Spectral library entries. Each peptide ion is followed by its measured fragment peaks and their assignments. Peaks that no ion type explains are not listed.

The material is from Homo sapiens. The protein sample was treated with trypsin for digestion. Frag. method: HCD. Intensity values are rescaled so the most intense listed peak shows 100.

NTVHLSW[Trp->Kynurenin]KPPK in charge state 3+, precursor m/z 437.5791
110.072 99 H immonium
129.103 80 y(1)-H2O
130.087 35 y(1)-NH3
147.113 58 y(1)
159.092 33 W immonium
171.113 11 y(3)++
188.103 11 a(2)
216.098 9 b(2)
226.154 11 y(2)-H2O
244.166 29 y(2)
323.209 14 y(3)-H2O
338.183 21 int. TVH
341.219 100 y(3)
469.314 10 y(4)
489.779 9 y(8)-H2O++
498.786 37 y(8)++
659.381 10 y(5)
746.424 18 y(6)
859.499 14 y(7)
Posterior probability: 0.90

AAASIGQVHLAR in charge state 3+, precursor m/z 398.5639
101.072 11 Q immonium
110.072 27 H immonium
112.088 6 R-NH3 immonium
115.087 100 a(2)
131.081 7 int. AS-CO
143.082 85 b(2)
157.134 8 int. LA-CO
158.093 7 y(1)-NH3
159.077 13 int. AS
171.113 6 int. IG
173.129 58 int. SI-CO
175.119 42 y(1)
185.129 6 int. LA
186.088 21 int. GQ
201.124 18 int. SI
214.119 10 b(3)
230.113 6 int. AAS
246.156 13 y(2)
248.653 11 y(4)++
285.157 6 int. GQV
298.187 7 y(5)++
299.170 12 int. IGQ
353.704 7 y(6)-NH3++
359.240 19 y(3)
382.212 6 y(7)-NH3++
390.728 62 y(7)++
447.270 29 y(8)++
490.787 21 y(9)++
496.300 51 y(4)
517.302 6 y(10)-H2O++
526.306 13 y(10)++
595.372 36 y(5)
723.427 14 y(6)
763.421 8 y(7)-NH3
780.449 96 y(7)
893.530 9 y(8)
Posterior probability: 0.99

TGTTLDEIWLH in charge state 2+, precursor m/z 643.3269
102.056 19 E immonium
110.072 37 H immonium
131.082 22 a(2)
156.077 100 y(1)
159.076 45 b(2)
242.113 28 b(3)-H2O
260.124 33 b(3)
269.161 49 y(2)
343.161 32 b(4)-H2O
358.159 37 int. LDE
455.240 46 y(3)
697.373 19 y(5)
812.389 71 y(6)
925.474 58 y(7)
1026.528 33 y(8)
Posterior probability: 0.99

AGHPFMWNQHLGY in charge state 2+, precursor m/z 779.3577
101.071 4 a(2)
110.072 100 H immonium
136.076 3 Y immonium
182.081 2 y(1)
195.088 3 int. GH
217.134 3 int. PF-CO
235.119 8 int. HP
238.130 8 a(3)
239.104 3 y(2)
245.129 4 int. PF
248.115 17 b(3)-H2O
251.150 6 int. HL
266.125 87 b(3)
352.185 3 y(3)
363.179 4 b(4)
376.170 3 int. PFM
471.211 4 b(8)++
489.247 11 y(4)
493.252 3 int. NQHL
510.248 5 b(5)
535.237 3 b(9)++
603.767 24 b(10)++
641.288 5 b(6)
646.803 8 y(10)++
660.311 10 b(11)++
688.821 6 b(12)++
715.328 4 y(11)++
731.349 5 y(6)
770.849 3 precursor-NH3++
804.351 7 int. PFMWNQ
827.362 4 b(7)
913.415 6 a(8)
917.425 7 y(7)
924.392 4 b(8)-NH3
941.410 23 b(8)
1048.468 6 y(8)
1069.467 26 b(9)
1178.515 2 y(9)-NH3
1195.526 4 y(9)
1206.518 4 b(10)
1275.559 6 y(10)-NH3
1292.593 36 y(10)
Posterior probability: 0.99